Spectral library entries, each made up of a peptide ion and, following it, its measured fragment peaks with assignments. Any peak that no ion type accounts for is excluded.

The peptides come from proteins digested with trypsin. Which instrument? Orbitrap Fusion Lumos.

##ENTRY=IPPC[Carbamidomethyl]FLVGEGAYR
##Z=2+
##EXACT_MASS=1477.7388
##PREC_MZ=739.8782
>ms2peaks
1365.658,10000 y12
1268.606,7505 y11
652.304,1718 y6
1011.526,1509 y9
751.370,1300 y7
864.456,1114 y8
1171.551,1035 y10
183.149,845 a2
258.090,616 internal-PC[Carbamidomethyl]
405.158,551 internal-PC[Carbamidomethyl]F
466.239,540 y4
211.144,522 b2
518.242,461 internal-PC[Carbamidomethyl]FL
175.119,442 y1
136.076,305 imm. Y
615.292,284 b5
714.361,246 internal-PPC[Carbamidomethyl]FLV
230.096,237 internal-PC[Carbamidomethyl]-CO
502.211,189 internal-PPC[Carbamidomethyl]F
$$$$
P(correct): 99%

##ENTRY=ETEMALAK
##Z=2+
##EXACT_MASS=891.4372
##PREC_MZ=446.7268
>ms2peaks
218.149,10000 y2
402.270,8434 y4
147.113,6155 y1
533.312,6099 y5
102.055,5453 a1
129.102,4798 y1-H2O
331.233,4765 y3
662.353,4706 y6
342.129,4677 b3-H2O
213.087,3146 b2-H2O
644.343,2955 y6-H2O
130.086,2402 y1-NH3
203.102,2027 a2
332.126,1887 internal-EMA
316.168,1594 internal-MAL
104.053,1560 imm. M
473.170,1525 b4-H2O
200.139,1367 y2-H2O
185.127,1288 internal-AL
$$$$
P(correct): 99%

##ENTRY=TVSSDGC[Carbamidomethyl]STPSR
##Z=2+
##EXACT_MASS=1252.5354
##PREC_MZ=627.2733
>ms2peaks
1053.423,10000 y10
173.128,8579 a2
764.333,3513 y7
966.391,2009 y9
201.123,1965 b2
879.360,1682 y8
359.203,1476 y3
547.282,1224 y5
1035.415,844 y10-H2O
707.312,675 y6
342.176,619 y3-NH3
175.119,607 y1
460.251,529 y4
288.154,320 b3
147.076,237 internal-SS-CO
175.071,221 internal-SS
270.144,178 b3-H2O
157.060,128 internal-SS-H2O
133.043,109 imm. C(cam)
$$$$
P(correct): 99%